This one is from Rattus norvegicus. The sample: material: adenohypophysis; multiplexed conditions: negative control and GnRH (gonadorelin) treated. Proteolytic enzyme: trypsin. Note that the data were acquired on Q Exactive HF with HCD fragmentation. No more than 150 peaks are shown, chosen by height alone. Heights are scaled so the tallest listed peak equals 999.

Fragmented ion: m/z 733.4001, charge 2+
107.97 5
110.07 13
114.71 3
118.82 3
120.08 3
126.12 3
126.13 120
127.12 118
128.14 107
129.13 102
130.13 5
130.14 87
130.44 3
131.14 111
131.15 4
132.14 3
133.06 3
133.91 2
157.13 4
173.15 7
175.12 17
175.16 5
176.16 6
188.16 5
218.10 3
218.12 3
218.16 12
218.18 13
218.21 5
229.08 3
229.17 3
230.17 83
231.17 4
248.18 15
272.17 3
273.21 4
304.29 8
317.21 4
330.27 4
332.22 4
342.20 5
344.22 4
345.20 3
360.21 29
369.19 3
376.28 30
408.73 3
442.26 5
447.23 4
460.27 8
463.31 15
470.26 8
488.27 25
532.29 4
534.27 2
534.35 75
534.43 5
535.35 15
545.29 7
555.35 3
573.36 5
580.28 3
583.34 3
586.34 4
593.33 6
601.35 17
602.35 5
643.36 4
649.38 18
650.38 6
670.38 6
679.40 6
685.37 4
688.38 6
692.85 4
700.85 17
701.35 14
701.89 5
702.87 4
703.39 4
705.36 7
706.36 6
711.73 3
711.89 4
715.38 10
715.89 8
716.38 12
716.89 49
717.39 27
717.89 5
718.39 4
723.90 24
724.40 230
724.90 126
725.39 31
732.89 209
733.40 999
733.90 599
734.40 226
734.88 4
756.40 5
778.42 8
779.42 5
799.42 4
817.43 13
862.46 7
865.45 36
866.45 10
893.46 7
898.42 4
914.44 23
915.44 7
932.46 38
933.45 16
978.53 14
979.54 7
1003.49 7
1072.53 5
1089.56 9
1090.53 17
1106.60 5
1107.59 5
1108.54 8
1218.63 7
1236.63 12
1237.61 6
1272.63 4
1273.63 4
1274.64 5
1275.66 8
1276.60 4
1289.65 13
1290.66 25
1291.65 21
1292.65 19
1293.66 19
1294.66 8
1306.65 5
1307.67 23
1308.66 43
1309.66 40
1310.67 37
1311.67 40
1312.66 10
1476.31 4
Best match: (+229.16)-EEISEDASK(+229.16)
Chance of being right: 0.55
Other possibilities: (+229.16)-EEISDEASK(+229.16) (confidence 0.20)
These differ by one swap of neighbours.
Annotation under the best match:
mz,ion
733.40,p 2+
733.90,p 2+ isotope
724.40,p-H2O 2+
734.40,p 2+ 2nd isotope
724.90,p-H2O 2+ isotope
126.13,reporter
127.12,reporter
131.14,reporter
128.14,reporter
129.13,reporter
130.14,reporter
230.17,tag ion
534.35,y3
932.46,b6
865.45,y6
725.39,p-H2O 2+ 2nd isotope
376.28,y1
488.27,b2
914.44,b6-H2O
649.38,y4
601.35,b3
1090.53,b8
933.45,b6 isotope
535.35,y3 isotope
463.31,y2
978.53,y7
817.43,b5
866.45,y6 isotope
1089.56,y8-H2O
778.42,y5
470.26,b2-H2O
460.27,a2
545.29,y8-H2O 2+
915.44,b6-H2O isotope
1003.49,b7
979.54,y7 isotope
670.38,b4-H2O
688.38,b4
650.38,y4 isotope
1072.53,b8-H2O
1107.59,y8
602.35,b3 isotope
573.36,a3
130.13,reporter
131.15,reporter
231.17,tag ion isotope
799.42,b5-H2O
126.12,reporter
583.34,b3-H2O
132.14,reporter isotope